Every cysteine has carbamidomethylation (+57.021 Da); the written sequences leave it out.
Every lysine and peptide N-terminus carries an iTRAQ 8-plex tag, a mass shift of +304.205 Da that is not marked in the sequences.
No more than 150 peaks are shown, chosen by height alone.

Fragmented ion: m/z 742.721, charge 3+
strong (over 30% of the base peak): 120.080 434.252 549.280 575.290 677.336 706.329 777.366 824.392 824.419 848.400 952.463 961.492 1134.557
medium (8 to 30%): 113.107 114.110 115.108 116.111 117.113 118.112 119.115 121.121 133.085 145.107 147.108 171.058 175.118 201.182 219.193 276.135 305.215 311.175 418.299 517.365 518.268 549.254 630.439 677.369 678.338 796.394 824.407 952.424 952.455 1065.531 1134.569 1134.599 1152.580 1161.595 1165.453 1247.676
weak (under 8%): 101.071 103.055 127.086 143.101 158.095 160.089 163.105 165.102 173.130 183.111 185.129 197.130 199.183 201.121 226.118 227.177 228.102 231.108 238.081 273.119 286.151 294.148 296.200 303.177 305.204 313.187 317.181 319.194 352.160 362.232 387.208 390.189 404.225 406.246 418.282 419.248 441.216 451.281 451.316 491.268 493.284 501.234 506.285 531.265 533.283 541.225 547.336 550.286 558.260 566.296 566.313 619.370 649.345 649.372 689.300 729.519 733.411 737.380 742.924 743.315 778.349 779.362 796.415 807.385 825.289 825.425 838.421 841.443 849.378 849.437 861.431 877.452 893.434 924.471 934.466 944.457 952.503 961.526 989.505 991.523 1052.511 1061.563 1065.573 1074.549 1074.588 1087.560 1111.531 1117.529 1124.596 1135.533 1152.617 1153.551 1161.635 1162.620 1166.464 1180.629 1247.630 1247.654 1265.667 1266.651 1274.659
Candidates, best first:
1. EDQFQLSLLAAMGNTQR: 0.99
Modifications: only the fixed ones; Molecular formula: C88[13C]7H156N27[15N]O31S; Calculated mass: 2225.1417 Da
Peak annotations: 101.071 is Imm-Q, 113.107 is tag reporter, 114.110 is tag reporter, 115.108 is tag reporter, 116.111 is tag reporter, 117.113 is tag reporter, 118.112 is tag reporter, 119.115 is tag reporter, 121.121 is tag reporter, 158.095 is y(1)-NH3, 173.130 is int. LS-CO, 175.118 is y(1), 183.111 is int. LS-H2O, 185.129 is int. LA, 201.121 is int. LS, 273.119 is int. GNT, 276.135 is int. QF, 286.151 is y(2)-NH3, 303.177 is y(2), 387.208 is int. LAAM, 404.225 is y(3), 434.252 is b(1), 501.234 is y(4)-NH3, 518.268 is y(4), 531.265 is b(2)-H2O, 549.280 is b(2), 550.286 is b(2) isotope, 558.260 is y(5)-NH3, 575.290 is y(5), 649.345 is a(3), 677.336 is b(3), 678.338 is b(3) isotope, 689.300 is y(6)-NH3, 706.329 is y(6), 777.366 is y(7), 796.415 is a(4), 807.385 is b(4)-NH3, 824.407 is b(4), 848.400 is y(8), 924.471 is a(5), 934.466 is b(5)-H2O, 944.457 is y(9)-NH3, 952.463 is b(5), 961.492 is y(9), 1134.569 is b(7)-H2O, 1152.580 is b(7), 1161.595 is y(11), 1247.654 is b(8)-H2O, 1265.667 is b(8)

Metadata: The origin of the sample is Mus musculus. The sample: material: cultured fibroblast cells; time: 24 h treatment; medium: DMEM with 10% fetal bovine serum; mixed in run: normal NIH-3T3 and Ras-transformed NIH-3T3 cells treated with vehicle (DMSO), geldanamycin, PU-H71 or pochoxime A. Digest: trypsin. Instrument of acquisition: TripleTOF 5600.